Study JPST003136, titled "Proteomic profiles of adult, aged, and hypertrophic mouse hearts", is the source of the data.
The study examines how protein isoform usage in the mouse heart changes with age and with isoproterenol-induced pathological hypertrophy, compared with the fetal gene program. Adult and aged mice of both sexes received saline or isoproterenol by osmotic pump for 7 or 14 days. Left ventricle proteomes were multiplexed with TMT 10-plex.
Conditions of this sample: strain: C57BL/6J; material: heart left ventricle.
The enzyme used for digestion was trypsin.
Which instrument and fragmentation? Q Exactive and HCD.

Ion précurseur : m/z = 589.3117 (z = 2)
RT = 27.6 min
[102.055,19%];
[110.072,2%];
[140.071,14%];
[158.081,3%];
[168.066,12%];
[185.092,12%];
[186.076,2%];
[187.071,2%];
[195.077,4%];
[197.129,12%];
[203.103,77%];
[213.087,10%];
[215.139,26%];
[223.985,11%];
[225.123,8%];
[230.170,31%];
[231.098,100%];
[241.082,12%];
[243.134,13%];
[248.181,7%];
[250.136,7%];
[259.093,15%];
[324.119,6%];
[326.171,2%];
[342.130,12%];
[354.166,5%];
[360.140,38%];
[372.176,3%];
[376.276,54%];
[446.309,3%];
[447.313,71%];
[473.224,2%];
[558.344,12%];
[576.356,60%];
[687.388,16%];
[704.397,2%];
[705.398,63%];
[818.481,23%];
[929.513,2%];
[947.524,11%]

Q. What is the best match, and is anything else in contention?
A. {"TEELEEAK[+229.1629]": "confident"}

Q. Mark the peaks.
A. {"102.055": "imm(E)", "203.103": "a2", "213.087": "b2-H2O", "215.139": "EL-CO internal", "225.123": "EL-H2O internal", "230.170": "tag ion", "231.098": "b2", "241.082": "EE-H2O internal", "243.134": "EL internal", "259.093": "EE internal", "342.130": "b3-H2O", "354.166": "EEL-H2O internal", "360.140": "b3", "372.176": "EEL internal", "376.276": "y1", "447.313": "y2", "473.224": "b4", "558.344": "y3-H2O", "576.356": "y3", "687.388": "y4-H2O", "705.398": "y4", "818.481": "y5", "929.513": "y6-H2O", "947.524": "y6"}

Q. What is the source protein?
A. Myosin-2 (Myh2, G3UW82), residues 1390 to 1397; the same sequence is also encoded elsewhere (other genes: 8).

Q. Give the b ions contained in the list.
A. b2, b3 and b4.

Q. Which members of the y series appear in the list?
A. y1, y2, y3, y4, y5 and y6.